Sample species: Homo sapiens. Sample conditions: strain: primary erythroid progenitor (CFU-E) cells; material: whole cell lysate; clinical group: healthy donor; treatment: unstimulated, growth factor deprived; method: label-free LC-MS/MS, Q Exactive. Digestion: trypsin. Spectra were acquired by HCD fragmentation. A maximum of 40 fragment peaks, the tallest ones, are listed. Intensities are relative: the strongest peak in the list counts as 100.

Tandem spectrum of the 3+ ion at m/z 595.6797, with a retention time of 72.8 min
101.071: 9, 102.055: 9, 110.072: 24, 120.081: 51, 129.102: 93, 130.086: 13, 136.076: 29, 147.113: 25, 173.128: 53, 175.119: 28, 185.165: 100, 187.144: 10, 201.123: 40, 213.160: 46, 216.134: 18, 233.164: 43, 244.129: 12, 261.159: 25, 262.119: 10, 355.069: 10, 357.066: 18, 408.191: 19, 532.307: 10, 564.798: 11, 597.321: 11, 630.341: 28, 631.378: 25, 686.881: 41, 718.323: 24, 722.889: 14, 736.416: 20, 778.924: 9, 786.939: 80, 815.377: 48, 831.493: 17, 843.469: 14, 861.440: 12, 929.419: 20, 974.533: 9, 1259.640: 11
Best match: VLTVIN[Deamidated]QTQKENLRK [long shot, 35%]; or VLTVINQTQ[Deamidated]KENLRK [long shot, 25%]; or VLTVINQ[Deamidated]TQKENLRK [long shot, 15%]; or VLTVINQTQKEN[Deamidated]LRK [long shot, 10%]
Organism: Homo sapiens
Neutral mass: 1784.017 Da
Peak annotations (best match): 147.11 = y(1), 630.34 = y(10)++, 686.88 = y(11)++, 736.42 = y(12)++, 786.94 = y(13)++, 213.16 = b(2), 129.10 = y(1)-H2O, 130.09 = y(1)-NH3, 185.17 = a(2), 101.07 = immonium Q, 102.06 = immonium E